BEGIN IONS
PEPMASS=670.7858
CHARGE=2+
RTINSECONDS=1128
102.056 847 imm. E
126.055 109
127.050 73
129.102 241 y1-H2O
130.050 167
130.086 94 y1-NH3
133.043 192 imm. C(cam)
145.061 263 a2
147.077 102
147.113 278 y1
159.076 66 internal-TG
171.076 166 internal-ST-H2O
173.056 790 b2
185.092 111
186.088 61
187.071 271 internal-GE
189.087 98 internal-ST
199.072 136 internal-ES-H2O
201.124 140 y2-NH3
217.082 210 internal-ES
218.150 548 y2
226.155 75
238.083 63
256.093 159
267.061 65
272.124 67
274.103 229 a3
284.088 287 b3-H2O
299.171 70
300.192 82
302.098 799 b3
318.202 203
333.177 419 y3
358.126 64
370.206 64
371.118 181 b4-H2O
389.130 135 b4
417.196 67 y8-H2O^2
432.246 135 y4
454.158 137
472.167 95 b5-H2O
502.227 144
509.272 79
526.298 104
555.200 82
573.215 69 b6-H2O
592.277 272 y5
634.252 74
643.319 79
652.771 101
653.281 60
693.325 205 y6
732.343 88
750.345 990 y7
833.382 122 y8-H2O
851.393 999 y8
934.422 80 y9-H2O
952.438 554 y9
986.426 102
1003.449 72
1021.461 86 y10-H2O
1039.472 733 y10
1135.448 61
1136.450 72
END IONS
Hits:
  DGESTTGTC[Carbamidomethyl]VDAK [99%]
PTMs: carbamidomethylation on C9 | Calculated monoisotopic mass: 1339.5562 Da | Precursor error: +0.7 ppm | Explained intensity: 79% | Bond coverage: 11 of 12 | Species: Giardia intestinalis | Neutral mass: 1339.557 Da | Order not shown by the fragments: D1-G2

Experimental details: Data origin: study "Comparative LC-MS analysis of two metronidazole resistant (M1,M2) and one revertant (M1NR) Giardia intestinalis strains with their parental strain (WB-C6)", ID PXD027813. Material from Giardia lamblia ATCC 50803 was analysed. The sample: material: trophozoite cells; medium: TYI-S-33; strain: WB-C6; genotype: parental, metronidazole sensitive. Proteins were cut into peptides with trypsin. MS/MS on Q Exactive Plus, fragmentation by HCD.